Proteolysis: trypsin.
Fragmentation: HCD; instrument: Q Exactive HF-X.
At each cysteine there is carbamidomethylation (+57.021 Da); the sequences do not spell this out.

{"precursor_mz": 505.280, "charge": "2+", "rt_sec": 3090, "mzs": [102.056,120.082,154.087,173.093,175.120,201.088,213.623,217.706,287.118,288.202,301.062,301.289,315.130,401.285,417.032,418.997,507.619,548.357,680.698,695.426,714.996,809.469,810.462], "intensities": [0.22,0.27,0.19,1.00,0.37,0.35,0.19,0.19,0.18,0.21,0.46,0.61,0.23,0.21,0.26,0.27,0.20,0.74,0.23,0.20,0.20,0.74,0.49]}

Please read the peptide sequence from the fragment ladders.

The precursor's neutral mass is 1008.545 Da, given m/z 505.280 and charge 2+.

y ladder from the C-terminus, baseline water + proton = 19.018:
y1 175.120: +156.102 = R
y2 288.202: +113.082 = L/I
y3 401.285: +113.083 = L/I
y4 548.357: +147.072 = F
y5 695.426: +147.069 = F
y6 809.469: +114.043 = N
From the end of the y ladder to the whole peptide (MH+): 200.08 = a gap that may be A + E (this step gives no order)

From the N-terminus, the b series, with one proton (1.007) as its origin:
b2 201.088: +200.081 = a gap that may be A + E (this step gives no order)
b3 315.130: +114.042 = N

Result: {200.081}NFFLLR, incomplete where a mass is shown. Each L may be isoleucine.

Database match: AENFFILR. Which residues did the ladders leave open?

AE accounts for the 200.081 gap (calc. 200.080).
The whole peptide comes to 1008.539 Da, against 1008.545 measured.

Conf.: secure, 99%
Assignments: immonium E = 102.056; immonium F = 120.082; a2 = 173.093; y1 = 175.120; b2 = 201.088; y2 = 288.202; b3 = 315.130; y3 = 401.285; y4 = 548.357; y5 = 695.426; y6 = 809.469